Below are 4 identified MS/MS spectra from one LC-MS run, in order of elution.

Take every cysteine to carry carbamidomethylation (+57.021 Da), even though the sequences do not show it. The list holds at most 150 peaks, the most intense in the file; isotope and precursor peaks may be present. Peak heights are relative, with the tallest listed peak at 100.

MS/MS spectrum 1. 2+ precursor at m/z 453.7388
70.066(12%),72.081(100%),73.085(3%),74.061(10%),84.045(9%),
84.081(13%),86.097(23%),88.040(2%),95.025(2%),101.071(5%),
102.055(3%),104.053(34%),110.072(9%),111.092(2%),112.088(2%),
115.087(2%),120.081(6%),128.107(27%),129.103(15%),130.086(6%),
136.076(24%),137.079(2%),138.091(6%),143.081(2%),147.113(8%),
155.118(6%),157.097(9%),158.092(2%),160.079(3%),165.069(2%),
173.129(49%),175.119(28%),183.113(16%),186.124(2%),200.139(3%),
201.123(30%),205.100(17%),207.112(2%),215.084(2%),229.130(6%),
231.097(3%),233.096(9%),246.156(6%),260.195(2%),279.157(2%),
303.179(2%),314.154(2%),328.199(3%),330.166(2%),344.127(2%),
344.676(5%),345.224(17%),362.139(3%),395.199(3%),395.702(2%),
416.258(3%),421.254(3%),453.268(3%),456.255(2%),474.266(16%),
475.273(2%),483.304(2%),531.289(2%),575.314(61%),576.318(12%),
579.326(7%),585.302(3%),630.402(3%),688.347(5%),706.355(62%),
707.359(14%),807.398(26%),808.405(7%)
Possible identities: {"VTMTEVAR": 0.99}
Fragment assignments:
72.081 → Imm-V
73.085 → Imm-V iso1
74.061 → Imm-T
84.045 → Imm-E-18
102.055 → Imm-E
104.053 → Imm-M
112.088 → Imm-R-17
158.092 → y1-17
173.129 → a2
175.119 → y1
183.113 → b2-18
201.123 → b2
205.100 → internal TM-28
215.084 → internal TM-18
229.130 → y2-17
231.097 → internal TE
233.096 → internal TM
246.156 → y2
279.157 → y5-18(2+)
314.154 → b3-18
328.199 → y3-17
330.166 → internal TEV
344.127 → internal MTE-18
344.676 → y6-18(2+)
345.224 → y3
362.139 → internal MTE
395.199 → y7-18(2+)
395.702 → y7-18(2+) iso1
456.255 → y4-18
474.266 → y4
475.273 → y4 iso1
575.314 → y5
576.318 → y5 iso1
688.347 → y6-18
706.355 → y6
707.359 → y6 iso1
807.398 → y7
808.405 → y7 iso1

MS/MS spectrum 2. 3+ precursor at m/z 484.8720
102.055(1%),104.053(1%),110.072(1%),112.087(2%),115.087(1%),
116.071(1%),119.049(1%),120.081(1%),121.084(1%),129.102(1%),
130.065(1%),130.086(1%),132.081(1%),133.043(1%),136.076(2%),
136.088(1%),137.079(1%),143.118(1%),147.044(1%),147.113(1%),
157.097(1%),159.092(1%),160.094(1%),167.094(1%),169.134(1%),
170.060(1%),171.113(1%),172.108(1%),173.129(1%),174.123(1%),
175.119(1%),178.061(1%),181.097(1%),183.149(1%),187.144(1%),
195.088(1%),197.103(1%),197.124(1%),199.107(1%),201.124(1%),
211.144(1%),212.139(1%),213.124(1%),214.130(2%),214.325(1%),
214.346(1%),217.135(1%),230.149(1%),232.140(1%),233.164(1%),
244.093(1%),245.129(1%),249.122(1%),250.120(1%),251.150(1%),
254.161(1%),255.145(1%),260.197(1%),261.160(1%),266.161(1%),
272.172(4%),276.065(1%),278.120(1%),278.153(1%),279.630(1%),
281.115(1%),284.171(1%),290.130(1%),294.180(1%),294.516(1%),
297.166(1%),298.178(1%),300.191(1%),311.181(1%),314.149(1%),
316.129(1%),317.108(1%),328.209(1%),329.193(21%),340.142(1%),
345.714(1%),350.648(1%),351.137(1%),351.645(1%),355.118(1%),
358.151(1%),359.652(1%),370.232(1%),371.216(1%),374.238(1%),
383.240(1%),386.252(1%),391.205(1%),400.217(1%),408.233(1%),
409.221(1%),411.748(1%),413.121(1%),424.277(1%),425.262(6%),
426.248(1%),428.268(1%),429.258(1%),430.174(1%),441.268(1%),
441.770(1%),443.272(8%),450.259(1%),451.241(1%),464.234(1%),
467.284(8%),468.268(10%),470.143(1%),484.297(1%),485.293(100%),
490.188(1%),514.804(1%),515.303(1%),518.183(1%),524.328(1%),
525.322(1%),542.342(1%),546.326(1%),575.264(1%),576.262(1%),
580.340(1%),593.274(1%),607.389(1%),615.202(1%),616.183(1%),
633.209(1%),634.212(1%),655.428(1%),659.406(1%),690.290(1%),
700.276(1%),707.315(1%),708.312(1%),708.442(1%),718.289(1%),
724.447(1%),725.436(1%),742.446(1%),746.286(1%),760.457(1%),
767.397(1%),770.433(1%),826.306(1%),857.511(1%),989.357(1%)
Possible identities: {"YGHCDLNEWMK": 0.90}
Fragment assignments:
102.055 → Imm-E
104.053 → Imm-M
110.072 → Imm-H
129.102 → y1-18
130.086 → y1-17
133.043 → Imm-C(cam)
136.076 → Imm-Y
137.079 → Imm-Y iso1
147.113 → y1
159.092 → Imm-W
160.094 → Imm-W iso1
278.153 → y2
317.108 → b5(2+)
340.142 → b3-18
358.151 → b3
464.234 → y3
490.188 → a4
518.183 → b4
575.264 → y4-18
576.262 → y4-18 iso1
593.274 → y4
615.202 → b5-18
633.209 → b5
634.212 → b5 iso1
690.290 → y5-17
707.315 → y5
746.286 → b6
Probably co-isolated: IPTIGTQLK [z=2] - b2 211.144, y2 260.197, y5 546.326, y6 659.406, y7 760.457, y8 857.511

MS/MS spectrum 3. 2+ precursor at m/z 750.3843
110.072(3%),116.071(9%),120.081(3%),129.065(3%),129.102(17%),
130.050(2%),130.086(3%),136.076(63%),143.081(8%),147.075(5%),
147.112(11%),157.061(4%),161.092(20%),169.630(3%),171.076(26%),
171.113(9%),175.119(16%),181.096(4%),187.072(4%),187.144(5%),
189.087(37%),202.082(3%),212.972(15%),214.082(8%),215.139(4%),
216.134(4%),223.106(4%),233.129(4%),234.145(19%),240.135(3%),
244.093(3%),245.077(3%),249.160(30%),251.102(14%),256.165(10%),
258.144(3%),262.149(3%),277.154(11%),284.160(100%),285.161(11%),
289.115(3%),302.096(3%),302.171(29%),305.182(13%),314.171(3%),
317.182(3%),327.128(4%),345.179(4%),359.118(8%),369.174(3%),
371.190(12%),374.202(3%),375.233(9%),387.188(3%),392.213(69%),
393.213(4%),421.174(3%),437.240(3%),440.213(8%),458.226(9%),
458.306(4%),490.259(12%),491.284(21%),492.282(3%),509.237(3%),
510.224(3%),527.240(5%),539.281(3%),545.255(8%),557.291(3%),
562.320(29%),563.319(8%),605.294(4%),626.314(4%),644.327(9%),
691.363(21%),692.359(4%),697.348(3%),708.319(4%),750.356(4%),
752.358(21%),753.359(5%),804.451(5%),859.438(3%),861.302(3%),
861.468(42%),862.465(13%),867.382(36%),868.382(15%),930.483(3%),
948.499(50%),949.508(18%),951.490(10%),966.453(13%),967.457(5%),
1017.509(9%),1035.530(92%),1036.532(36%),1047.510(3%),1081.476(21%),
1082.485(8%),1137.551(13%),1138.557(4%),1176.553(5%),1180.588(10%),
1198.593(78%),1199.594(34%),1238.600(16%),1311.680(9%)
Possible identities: {"STIYSSGLEAVSASK": 0.99}
Fragment assignments:
129.102 → y1-18
130.086 → y1-17
136.076 → Imm-Y
147.112 → y1
161.092 → a2
171.076 → b2-18
171.113 → internal GL
187.144 → internal TI-28
189.087 → b2
215.139 → internal TI
216.134 → y2-18
223.106 → internal YS-28
234.145 → y2
240.135 → internal SGL-18
249.160 → internal IY-28
251.102 → internal YS
258.144 → internal SGL
277.154 → internal IY
284.160 → b3-18
285.161 → b3-18 iso1
302.171 → b3
305.182 → y3
314.171 → internal LEA
345.179 → internal SSGL
371.190 → internal GLEA
374.202 → y4-18
387.188 → internal SGLE
392.213 → y4
393.213 → y4 iso1
491.284 → y5
492.282 → y5 iso1
562.320 → y6
563.319 → y6 iso1
691.363 → y7
804.451 → y8
861.468 → y9
862.465 → y9 iso1
930.483 → y10-18
948.499 → y10
949.508 → y10 iso1
1035.530 → y11
1036.532 → y11 iso1
1180.588 → y12-18
1198.593 → y12
1199.594 → y12 iso1
1311.680 → y13

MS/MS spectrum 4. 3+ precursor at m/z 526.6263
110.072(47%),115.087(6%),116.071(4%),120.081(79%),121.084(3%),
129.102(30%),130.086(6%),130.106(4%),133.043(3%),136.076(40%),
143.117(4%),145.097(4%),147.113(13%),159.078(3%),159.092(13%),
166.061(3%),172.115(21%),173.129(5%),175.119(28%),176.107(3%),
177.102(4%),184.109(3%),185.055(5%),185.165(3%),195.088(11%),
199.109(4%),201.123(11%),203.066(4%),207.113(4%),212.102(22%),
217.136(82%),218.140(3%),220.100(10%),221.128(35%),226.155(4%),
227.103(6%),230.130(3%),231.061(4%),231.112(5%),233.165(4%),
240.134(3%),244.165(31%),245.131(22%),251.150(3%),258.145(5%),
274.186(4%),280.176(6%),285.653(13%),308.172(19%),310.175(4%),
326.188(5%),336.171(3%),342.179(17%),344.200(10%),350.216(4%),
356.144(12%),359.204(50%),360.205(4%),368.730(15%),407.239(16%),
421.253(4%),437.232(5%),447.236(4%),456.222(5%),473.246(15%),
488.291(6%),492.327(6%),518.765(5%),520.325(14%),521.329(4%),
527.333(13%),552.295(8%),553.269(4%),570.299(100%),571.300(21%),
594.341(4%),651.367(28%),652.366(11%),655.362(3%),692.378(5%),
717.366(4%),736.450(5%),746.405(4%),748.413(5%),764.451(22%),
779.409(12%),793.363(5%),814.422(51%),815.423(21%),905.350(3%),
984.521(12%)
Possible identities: {"MIVIHGIPFPNPSR": 0.99}
Fragment assignments:
110.072 → Imm-H
120.081 → Imm-F
121.084 → Imm-F iso1
175.119 → y1
184.109 → internal PN-28
195.088 → internal HG
212.102 → internal PN
217.136 → a2
218.140 → a2 iso1
245.131 → b2
251.150 → internal IH
285.653 → y5(2+)
308.172 → internal IHG
326.188 → b6(2+)
342.179 → y3-17
344.200 → b3
350.216 → internal VIH
359.204 → y3
360.205 → y3 iso1
407.239 → internal VIHG
421.253 → internal IHGI
456.222 → y4-17
473.246 → y4
552.295 → y5-18
553.269 → y5-17
570.299 → y5
571.300 → y5 iso1
594.341 → b5
651.367 → b6
652.366 → b6 iso1
717.366 → y6
736.450 → a7
764.451 → b7
814.422 → y7
815.423 → y7 iso1
984.521 → y9

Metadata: The origin of the sample is Dreissena polymorpha. The peptides result from digestion with trypsin. Run on Q Exactive.